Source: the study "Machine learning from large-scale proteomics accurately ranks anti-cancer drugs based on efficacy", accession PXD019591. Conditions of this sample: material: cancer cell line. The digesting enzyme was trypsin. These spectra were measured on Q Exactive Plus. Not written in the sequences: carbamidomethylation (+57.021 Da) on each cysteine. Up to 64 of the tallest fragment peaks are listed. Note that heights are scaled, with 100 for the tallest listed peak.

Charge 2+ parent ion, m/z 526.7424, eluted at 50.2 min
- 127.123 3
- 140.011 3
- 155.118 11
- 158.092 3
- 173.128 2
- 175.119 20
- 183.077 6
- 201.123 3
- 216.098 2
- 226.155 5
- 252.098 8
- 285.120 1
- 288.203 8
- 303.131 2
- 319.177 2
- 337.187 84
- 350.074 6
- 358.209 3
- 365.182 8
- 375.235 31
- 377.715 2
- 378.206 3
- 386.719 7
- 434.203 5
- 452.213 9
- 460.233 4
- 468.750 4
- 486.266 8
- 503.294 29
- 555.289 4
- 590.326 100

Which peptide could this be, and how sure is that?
{"[Gln->pyro-Glu]-QAS[Phospho]LSQSIR": "very high"}

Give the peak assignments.
590.326,y5
375.235,y3
503.294,y4
175.119,y1
452.213,b5-H3PO4
365.182,b4-H3PO4
486.266,y4-NH3
252.098,b3-H3PO4
288.203,y2
386.719,y7-H3PO4++
183.077,b2
350.074,b3
201.123,internal LS
158.092,y1-NH3
358.209,y3-NH3
173.128,internal LS-CO
216.098,internal SQ
303.131,internal SQS
285.120,internal SQS-H2O

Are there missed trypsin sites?
None.

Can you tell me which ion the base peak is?
m/z 590.326: y5, the last 5 residues (SQSIR), charge 1+.

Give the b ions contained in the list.
b2 and b3.